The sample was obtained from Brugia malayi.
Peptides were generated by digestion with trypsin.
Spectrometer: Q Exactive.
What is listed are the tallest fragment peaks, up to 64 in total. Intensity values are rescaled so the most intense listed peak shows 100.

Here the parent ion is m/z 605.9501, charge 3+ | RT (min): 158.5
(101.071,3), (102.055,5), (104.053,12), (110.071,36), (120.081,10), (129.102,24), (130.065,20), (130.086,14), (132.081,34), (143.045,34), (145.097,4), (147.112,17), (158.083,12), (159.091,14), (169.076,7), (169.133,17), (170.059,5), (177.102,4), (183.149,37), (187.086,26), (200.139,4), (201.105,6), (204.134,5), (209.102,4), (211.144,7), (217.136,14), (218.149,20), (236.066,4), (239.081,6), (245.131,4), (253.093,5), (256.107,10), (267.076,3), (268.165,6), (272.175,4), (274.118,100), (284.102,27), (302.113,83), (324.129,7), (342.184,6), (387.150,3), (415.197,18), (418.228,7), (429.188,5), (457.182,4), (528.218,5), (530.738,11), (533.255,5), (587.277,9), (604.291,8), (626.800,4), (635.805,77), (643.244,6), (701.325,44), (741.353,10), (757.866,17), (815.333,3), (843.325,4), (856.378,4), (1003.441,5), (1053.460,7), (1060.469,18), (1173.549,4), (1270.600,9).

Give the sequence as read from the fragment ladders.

With a charge of 3+, the precursor at m/z 605.9501 amounts to 1814.828 Da as a neutral molecule.

y series, read from the C-terminus, starting from water plus a proton (19.018):
y1 147.112: +128.094 = K
y2 218.149: +71.037 = A
y4 418.228: +200.079 = a mass that would fit A + E
y5 533.255: +115.027 = D
y6 604.291: +71.036 = A
y7 741.353: +137.062 = H
y8 856.378: +115.025 = D
y9 1003.441: +147.063 = F
y10 1060.469: +57.028 = G
y11 1173.549: +113.080 = L/I
y12 1270.600: +97.051 = P
From the final y ion to the full peptide (MH+): 545.24 = an unresolved gap

b ions, from the N-terminus, starting at a proton (1.007):
b2 302.113: +301.106 = a mass that would fit D + W
b3 415.197: +113.084 = L/I

From b 415.197, y 1270.600 and the neutral mass: 131.05 = M

These singly charged ions give only part of the sequence: <gap 301.106>LMPLGFDHAD<gap 200.079>AK. Leu and Ile weigh the same, so both are written L.

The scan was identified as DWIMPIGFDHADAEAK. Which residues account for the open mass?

301.106: DW, 301.106 by calculation
200.079: AE, 200.080 by calculation
The whole peptide comes to 1814.830 Da, against 1814.828 measured.

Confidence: 99%
Fragment ions: 102.06 imm E, 104.05 imm M, 110.07 imm H, 120.08 imm F, 129.10 y1-H2O, 130.09 y1-NH3, 147.11 y1, 159.09 imm W, 183.15 int(PI-CO), 200.14 y2-H2O, 201.11 y4-NH3^2+, 209.10 int(HA), 211.14 int(PI), 217.14 int(IM-CO), 218.15 y2, 245.13 int(IM), 253.09 int(DH), 268.17 int(PIG), 274.12 a2, 284.10 b2-H2O, 302.11 b2, 324.13 int(DHA), 342.18 int(IMP), 387.15 int(ADAE), 415.20 b3, 418.23 y4, 457.18 int(GFDH), 530.74 y10^2+, 533.26 y5, 587.28 y11^2+, 604.29 y6, 626.80 y12-H2O^2+, 635.81 y12^2+, 701.33 y13^2+, 741.35 y7, 757.87 y14^2+, 856.38 y8, 1003.44 y9, 1060.47 y10, 1173.55 y11, 1270.60 y12